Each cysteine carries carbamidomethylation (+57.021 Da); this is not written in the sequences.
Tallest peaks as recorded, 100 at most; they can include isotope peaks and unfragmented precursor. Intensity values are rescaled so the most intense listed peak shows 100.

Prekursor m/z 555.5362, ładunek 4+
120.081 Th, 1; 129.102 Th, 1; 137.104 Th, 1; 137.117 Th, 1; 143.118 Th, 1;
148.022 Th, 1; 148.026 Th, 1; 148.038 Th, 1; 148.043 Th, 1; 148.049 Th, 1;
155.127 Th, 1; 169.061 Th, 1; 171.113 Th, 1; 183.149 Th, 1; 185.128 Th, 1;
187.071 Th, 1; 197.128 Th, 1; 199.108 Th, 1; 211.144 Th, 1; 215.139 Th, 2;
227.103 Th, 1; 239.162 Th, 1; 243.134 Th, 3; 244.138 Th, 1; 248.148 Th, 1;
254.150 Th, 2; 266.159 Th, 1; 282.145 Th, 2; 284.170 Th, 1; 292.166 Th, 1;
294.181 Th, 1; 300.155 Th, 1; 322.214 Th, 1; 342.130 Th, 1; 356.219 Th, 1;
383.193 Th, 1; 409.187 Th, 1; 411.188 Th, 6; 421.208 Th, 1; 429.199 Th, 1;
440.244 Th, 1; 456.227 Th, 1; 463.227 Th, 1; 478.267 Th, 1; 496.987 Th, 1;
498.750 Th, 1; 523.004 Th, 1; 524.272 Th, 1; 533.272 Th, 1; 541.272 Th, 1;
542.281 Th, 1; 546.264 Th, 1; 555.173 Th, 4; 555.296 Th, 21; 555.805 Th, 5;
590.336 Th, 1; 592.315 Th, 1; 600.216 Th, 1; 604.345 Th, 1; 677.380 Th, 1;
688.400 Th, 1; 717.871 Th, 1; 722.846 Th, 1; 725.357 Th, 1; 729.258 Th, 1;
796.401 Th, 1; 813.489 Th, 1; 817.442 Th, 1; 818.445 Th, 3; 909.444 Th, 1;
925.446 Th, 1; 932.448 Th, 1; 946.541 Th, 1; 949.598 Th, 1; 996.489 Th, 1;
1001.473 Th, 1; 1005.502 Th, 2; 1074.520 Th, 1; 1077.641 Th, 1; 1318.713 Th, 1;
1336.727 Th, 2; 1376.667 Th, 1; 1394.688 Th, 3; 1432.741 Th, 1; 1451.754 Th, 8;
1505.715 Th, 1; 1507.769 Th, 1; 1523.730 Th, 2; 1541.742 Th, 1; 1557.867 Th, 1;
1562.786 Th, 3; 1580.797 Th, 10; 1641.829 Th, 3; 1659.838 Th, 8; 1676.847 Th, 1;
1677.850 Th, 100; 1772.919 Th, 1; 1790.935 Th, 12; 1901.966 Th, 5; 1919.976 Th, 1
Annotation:
y14 1677.850
y15 +L 1790.935
y16 +E 1919.976
b2 +LG 171.113
b3 +Q[+0.9840] 300.155
b4 +E 429.199
b5 +L 542.281
y14-H2O 1659.838
y15-H2O 1772.919
y16-H2O 1901.966
b3-H2O 282.145
b4-H2O 411.188
b5-H2O 524.272
b12-NH3 1376.667
a2 143.118
internal-GQ[+0.9840] 187.071
internal-EL-CO 215.139
internal-EL 243.134
internal-EL+i 244.138
Leading candidate: LGQ[+0.9840]ELCGMLHRPRHATVSR (prob. 50%); none of these (prob. 50%)
Precursor neutral mass: 2218.116 Da

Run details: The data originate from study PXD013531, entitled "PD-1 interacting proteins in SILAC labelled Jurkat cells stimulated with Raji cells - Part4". The specimen is from Homo sapiens. Conditions of this sample: strain: Jurkat T cells with heavy-labelled Raji B cells; material: PD-1-OST affinity-purified complexes from cell lysate; extract: Strep-Tactin affinity purification. The peptides result from digestion with trypsin. Recorded on Orbitrap Fusion Lumos. Where isotope peaks gave a fragment's charge, it was converted to its singly charged m/z.